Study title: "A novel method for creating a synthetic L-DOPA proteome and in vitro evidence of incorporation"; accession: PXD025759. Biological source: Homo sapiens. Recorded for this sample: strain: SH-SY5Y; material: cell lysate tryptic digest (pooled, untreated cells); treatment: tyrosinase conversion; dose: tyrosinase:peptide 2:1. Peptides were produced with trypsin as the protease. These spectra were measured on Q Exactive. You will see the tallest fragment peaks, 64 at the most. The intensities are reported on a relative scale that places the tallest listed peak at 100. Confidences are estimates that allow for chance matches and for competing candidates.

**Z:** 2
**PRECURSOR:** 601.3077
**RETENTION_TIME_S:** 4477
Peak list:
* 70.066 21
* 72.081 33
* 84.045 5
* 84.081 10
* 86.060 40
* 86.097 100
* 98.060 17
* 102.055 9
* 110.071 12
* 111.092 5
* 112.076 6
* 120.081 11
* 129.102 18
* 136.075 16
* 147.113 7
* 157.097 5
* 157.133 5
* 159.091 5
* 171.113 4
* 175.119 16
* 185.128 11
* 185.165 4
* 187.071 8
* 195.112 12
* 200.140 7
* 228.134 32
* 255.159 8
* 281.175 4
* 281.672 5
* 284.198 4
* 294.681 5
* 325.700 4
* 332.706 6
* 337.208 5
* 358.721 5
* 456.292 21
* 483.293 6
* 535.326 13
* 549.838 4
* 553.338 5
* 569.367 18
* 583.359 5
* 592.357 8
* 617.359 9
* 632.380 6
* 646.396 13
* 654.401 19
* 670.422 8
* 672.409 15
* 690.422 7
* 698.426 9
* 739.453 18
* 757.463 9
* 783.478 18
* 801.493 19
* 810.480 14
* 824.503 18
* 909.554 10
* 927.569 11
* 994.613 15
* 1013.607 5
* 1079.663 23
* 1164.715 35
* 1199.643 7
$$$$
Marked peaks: no assignments
Best match: unassigned
Measured neutral mass: 1200.601 Da